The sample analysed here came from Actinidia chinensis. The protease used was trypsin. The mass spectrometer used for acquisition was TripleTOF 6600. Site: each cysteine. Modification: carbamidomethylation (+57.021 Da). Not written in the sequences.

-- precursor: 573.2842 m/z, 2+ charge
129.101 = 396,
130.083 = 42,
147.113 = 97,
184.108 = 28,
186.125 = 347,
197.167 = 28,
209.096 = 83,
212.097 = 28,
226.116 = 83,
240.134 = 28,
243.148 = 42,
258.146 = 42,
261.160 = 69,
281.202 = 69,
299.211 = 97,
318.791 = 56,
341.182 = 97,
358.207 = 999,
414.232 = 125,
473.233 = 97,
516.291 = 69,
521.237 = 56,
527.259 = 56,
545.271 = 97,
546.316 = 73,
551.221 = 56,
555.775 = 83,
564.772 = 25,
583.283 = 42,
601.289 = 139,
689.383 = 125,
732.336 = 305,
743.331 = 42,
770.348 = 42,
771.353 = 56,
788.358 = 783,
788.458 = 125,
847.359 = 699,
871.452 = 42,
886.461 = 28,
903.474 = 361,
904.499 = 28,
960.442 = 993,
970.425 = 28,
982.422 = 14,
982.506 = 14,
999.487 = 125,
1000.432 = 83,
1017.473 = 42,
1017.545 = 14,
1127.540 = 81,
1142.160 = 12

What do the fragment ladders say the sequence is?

The 2+ precursor ion, m/z 573.2842, has neutral mass 1144.554 Da.

y series (read from the C-terminus; start 19.018, water plus a proton):
y1 147.113: +128.095 = K
y2 261.160: +114.047 = N
y3 358.207: +97.047 = P
y4 473.233: +115.026 = D
y5 601.289: +128.056 = Q
y6 732.336: +131.047 = M
y7 847.359: +115.023 = D
y8 960.442: +113.083 = L/I
Gap from the last y ion to MH+: 185.12 = a gap that may be G + K (this step gives no order)

With a proton (1.007) as the starting point, the b ladder from the N-terminus reads:
b2 186.125: +185.118 = a gap that may be G + K (this step gives no order)
b3 299.211: +113.086 = L/I
b4 414.232: +115.021 = D
b5 545.271: +131.039 = M
b7 788.358: +243.087 = a gap that may be D + Q, or E + N, or G + W (this step gives no order)
Delta (MH+ - H2O - last b): 339.19 = an open gap

These steps get as far as [185.118 Da]LDMQDPNK, leaving the gaps open. Read L as L or I.

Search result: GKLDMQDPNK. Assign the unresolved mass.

185.118 Da is GK, whose residues add up to 185.116.
Peptide mass: 1144.555 Da (calculated).

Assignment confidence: near certain
Peak annotations:
y1 147.113
y2 261.160
y3 358.207
y4 473.233
y5 601.289
y6 732.336
y7 847.359
y8 960.442
b2 186.125
b3 299.211
b4 414.232
b5 545.271
b7 788.358
y1-H2O 129.101
y3-NH3 341.182
y5-H2O 583.283
b3-H2O 281.202
b5-H2O 527.259
b7-H2O 770.348
b9-NH3 982.422
precursor-NH3^2 564.772